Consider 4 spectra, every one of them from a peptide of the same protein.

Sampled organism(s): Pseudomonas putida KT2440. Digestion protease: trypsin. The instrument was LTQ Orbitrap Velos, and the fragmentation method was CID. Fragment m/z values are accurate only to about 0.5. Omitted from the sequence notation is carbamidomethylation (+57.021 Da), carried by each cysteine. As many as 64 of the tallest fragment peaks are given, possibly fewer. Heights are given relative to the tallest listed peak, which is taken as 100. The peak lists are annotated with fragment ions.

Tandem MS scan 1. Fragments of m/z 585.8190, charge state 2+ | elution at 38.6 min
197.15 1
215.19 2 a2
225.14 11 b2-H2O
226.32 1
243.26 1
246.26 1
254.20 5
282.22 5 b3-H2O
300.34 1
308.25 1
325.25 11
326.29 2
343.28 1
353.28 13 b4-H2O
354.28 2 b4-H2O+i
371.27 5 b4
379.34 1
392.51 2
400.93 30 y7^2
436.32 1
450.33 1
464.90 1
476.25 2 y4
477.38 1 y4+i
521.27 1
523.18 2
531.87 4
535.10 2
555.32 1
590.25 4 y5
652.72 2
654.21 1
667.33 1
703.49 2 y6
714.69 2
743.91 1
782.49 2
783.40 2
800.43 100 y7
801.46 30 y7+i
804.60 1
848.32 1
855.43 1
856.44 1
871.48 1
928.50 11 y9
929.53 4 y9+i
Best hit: ELGAPLNTEVK, 0.99

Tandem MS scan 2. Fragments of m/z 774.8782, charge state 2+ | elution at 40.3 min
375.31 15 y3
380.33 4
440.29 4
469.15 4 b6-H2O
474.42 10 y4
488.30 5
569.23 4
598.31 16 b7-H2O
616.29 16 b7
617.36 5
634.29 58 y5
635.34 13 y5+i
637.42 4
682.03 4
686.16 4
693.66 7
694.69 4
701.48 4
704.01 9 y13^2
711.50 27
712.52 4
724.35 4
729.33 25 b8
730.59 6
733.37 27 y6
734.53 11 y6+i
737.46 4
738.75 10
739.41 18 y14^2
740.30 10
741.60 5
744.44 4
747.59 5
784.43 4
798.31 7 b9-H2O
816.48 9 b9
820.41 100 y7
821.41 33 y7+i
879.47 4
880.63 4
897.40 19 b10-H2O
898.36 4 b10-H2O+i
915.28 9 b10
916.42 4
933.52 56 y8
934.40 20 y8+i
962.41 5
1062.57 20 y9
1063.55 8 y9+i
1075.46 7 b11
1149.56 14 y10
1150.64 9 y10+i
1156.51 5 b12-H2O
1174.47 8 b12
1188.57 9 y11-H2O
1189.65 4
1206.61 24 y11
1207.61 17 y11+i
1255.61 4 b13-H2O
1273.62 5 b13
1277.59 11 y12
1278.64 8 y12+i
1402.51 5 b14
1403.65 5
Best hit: AAEAGSEISVCVVEK, 0.99

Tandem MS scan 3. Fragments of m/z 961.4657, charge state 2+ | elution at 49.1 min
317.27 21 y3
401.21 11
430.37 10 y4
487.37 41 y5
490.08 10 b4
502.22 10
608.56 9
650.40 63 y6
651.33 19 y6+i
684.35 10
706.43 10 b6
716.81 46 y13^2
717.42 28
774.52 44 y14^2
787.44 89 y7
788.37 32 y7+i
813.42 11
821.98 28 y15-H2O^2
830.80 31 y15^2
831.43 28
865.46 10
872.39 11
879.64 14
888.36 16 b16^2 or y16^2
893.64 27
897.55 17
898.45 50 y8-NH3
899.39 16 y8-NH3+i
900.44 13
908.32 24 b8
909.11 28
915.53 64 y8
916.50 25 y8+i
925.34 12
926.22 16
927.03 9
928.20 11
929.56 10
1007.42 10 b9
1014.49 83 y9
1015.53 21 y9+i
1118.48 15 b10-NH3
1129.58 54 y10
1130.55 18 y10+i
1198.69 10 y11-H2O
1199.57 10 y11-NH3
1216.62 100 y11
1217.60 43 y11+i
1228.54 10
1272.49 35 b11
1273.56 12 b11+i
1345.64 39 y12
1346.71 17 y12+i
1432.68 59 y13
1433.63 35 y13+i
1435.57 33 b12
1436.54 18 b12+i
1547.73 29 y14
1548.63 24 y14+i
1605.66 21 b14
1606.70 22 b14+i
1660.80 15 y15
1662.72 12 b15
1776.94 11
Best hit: FNLDSESDVQHYGIGLK, 0.99

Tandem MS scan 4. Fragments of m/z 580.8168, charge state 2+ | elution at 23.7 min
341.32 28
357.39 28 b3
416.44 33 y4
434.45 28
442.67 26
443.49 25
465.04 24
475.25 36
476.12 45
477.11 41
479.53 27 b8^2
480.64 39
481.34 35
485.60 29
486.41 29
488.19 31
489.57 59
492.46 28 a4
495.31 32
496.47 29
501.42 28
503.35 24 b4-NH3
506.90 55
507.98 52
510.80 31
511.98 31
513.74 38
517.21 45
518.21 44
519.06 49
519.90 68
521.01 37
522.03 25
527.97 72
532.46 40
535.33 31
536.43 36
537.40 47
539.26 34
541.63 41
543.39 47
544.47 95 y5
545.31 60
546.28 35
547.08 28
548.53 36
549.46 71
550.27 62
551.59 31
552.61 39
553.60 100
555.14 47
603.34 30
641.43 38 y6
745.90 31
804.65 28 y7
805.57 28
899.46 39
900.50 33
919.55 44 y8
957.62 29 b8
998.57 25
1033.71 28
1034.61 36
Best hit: KIDYPKPDGK, 0.99

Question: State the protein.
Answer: Electron transfer flavoprotein-ubiquinone oxidoreductase (PP_4203, Q88F95).

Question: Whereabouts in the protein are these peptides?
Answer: AAEAGSEISVCVVEK (36-50), ELGAPLNTEVK (78-88), FNLDSESDVQHYGIGLK (208-224), KIDYPKPDGK (448-457).

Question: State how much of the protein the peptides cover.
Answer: Coverage = 53/560 residues = 9%.